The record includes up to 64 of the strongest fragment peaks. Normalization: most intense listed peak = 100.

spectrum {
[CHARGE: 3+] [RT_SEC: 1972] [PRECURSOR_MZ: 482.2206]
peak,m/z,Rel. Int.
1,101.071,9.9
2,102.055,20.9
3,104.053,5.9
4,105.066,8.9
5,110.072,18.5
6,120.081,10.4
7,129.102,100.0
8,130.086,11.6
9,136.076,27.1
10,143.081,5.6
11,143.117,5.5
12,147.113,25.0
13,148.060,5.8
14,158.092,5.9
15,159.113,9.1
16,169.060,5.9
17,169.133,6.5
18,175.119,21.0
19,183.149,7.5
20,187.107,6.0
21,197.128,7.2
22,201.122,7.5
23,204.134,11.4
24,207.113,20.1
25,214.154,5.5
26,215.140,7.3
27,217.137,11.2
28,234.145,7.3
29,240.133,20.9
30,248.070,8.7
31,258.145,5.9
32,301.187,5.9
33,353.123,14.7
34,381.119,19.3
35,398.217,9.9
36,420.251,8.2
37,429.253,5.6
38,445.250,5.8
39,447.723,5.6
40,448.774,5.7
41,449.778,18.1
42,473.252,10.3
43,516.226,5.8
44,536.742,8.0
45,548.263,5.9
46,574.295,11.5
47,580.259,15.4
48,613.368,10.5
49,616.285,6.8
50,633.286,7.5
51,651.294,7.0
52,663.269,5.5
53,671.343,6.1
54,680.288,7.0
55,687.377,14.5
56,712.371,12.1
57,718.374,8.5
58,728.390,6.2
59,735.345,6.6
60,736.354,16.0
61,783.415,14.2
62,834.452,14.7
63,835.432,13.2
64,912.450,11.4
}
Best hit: EGVSC[Carbamidomethyl]EASNIH[Carbamidomethyl]GK
Reliability: 0.90
Modifications: carbamidomethylation on C5 and carbamidomethylation on H11; Formula: C57H93N19O23S; Monoisotopic mass: 1443.6412 Da; Precursor error: -0.9 ppm; Bonds covered: 8 of 12; Source protein: Basal cell adhesion molecule (Bcam, Q9R069); Location: 512-524; Species: Mus musculus; Precursor neutral mass: 1443.640 Da
Assignments:
- 147.113: y_1+
- 204.134: y_2+
- 398.217: y_3+
- 712.371: y_6+
- 783.415: y_7+
- 912.450: y_8+
- 536.742: y_9++
- 580.259: y_10++
- 129.102: y_1-H2O+
- 130.086: y_1-NH3+
- 187.107: y_2-NH3+
- 447.723: y_8-H2O++
- 169.060: b_2-H2O+
- 102.055: a_1+
- 258.145: a_3+
- 110.072: Imm-H

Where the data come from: This sample is of Mus musculus origin. The sample: genotype: wild type; material: lung; extract: integral membrane fraction (carbonate-extracted); time: adult. Protein digestion was performed with trypsin.